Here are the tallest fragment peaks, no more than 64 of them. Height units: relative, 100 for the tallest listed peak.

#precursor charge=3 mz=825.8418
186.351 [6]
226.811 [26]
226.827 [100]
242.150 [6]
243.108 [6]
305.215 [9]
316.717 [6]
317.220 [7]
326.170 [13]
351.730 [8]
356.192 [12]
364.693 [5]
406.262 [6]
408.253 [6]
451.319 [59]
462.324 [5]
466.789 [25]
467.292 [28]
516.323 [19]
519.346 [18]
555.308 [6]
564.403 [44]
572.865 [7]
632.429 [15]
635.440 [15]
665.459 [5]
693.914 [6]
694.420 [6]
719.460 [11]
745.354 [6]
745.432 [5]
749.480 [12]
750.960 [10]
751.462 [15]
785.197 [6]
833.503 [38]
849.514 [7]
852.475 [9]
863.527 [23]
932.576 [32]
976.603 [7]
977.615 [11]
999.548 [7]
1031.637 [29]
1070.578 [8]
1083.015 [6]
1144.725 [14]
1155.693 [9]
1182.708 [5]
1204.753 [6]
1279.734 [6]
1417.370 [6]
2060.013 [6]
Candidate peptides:
#1 (+304.21)-TILSNVVLQNLINNAIK(+304.21): 0.99
Error: -1.8 ppm
Explained intensity: 46%
Bond coverage: 14 of 16
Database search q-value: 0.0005
From protein: histidine kinase (Bd1335, Q6MNC4)
Position in protein: 324-340
Taxon: Bdellovibrio bacteriovorus
Observed mass: 2474.504 Da
Residues whose order the peaks leave open: Q9-L11
Fragment annotation:
- 451.319: y1
- 564.403: y2
- 833.503: b5
- 932.576: b6
- 1031.637: b7
- 863.527: y5
- 519.346: b2
- 632.429: b3
- 635.440: y3
- 1144.725: b8
- 749.480: y4
- 356.192: LQN internal
- 719.460: b4
- 305.215: intact tag
- 976.603: y6
- 243.108: QN internal
- 406.262: b1
- 242.150: LQ internal

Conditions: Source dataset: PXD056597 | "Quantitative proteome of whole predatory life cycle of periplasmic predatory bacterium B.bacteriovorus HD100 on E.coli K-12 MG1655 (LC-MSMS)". This sample is of Bdellovibrio bacteriovorus HD100 origin. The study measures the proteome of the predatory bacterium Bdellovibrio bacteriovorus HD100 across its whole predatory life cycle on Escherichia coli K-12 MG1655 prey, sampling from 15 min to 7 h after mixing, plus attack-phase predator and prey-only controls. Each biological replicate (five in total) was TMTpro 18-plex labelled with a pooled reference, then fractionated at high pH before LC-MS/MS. The sample: strain: HD100 and K-12 MG1655; material: cell pellet; genotype: wild type; medium: Ca/HEPES buffer. Digestion enzyme: trypsin. The measurements were made on Orbitrap Fusion Lumos.